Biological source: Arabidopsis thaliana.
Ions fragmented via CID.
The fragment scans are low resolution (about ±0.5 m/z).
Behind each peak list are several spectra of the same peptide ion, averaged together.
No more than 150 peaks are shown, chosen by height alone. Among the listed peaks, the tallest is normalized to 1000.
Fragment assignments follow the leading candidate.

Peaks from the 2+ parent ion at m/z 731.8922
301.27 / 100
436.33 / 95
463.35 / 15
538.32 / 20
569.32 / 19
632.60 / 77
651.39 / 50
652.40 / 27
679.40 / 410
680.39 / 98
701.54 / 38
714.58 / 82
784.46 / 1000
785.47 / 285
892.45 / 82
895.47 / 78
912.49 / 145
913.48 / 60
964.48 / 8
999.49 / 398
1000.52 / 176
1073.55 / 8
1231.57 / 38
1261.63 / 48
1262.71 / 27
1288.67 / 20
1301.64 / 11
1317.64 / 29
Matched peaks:
784.46  y7
679.40  b5
999.49  y9
785.47  y7 isotope
1000.52  y9 isotope
912.49  y8
301.27  b2
680.39  b5 isotope
436.33  a3
895.47  y8-NH3
913.48  y8 isotope
651.39  a5
1261.63  y11
1231.57  b10
1262.71  y11 isotope
1288.67  b11
Proposed peptide: (+144.10)-GVYSQPDNILGR, confident
Mods: an iTRAQ 4-plex tag on the N-terminus | Monoisotopic mass: 1461.7698 Da | Bonds covered: 7 of 11